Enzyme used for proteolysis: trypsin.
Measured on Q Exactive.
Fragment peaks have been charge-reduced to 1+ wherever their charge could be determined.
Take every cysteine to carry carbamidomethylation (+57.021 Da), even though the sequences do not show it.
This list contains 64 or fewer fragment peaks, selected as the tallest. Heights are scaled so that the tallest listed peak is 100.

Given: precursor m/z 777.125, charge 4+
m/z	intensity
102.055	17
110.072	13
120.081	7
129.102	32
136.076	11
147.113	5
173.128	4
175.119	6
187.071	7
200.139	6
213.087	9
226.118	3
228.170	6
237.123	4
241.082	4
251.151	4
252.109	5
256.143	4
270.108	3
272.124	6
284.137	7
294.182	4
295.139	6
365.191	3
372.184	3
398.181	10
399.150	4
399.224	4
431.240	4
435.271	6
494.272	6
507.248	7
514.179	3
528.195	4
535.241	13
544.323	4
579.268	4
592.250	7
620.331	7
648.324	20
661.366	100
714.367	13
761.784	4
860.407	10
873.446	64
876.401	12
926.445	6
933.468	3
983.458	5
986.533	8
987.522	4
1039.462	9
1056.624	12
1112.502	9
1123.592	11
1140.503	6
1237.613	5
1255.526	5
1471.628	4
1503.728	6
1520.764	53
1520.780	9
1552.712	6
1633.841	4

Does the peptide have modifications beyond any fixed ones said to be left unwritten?
No modifications to list.

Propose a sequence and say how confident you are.
VKLEEDPDGEEGSSIPWNHLPDPEIFR
Conf.: 0.99

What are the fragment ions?
| m/z | ion |
|---|---|
| 175.119 | y1 |
| 435.271 | y3 |
| 661.366 | y5 |
| 873.446 | y7 |
| 986.533 | y8 |
| 1123.592 | y9 |
| 1237.613 | y10 |
| 1520.764 | y12 |
| 1633.841 | y13 |
| 1503.728 | y26²⁺ |
| 228.170 | b2 |
| 714.367 | b6 |
| 926.445 | b8 |
| 983.458 | b9 |
| 1112.502 | b10 |
| 187.071 | internal GE |
| 213.087 | internal DP |
| 251.151 | internal HL |
| 252.109 | internal NH |
| 256.143 | internal PW-CO |
| 270.108 | internal PDG |
| 284.137 | internal PW |
| 365.191 | internal NHL |
| 398.181 | internal PWN |
| 399.150 | internal PDGE |
| 528.195 | internal PDGEE |
| 535.241 | internal PWNH |
| 648.324 | internal PWNHL |
| 102.055 | immonium E |
| 110.072 | immonium H |
| 120.081 | immonium F |

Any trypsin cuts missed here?
1, on the C-terminal side of K2.

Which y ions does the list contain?
y1, y3, y5, y7, y8, y9, y10, y12, y13 and y26.

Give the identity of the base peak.
m/z 661.366 = y5; the last 5 residues (PEIFR), charge 1+.

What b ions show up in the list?
b2, b6, b8, b9 and b10.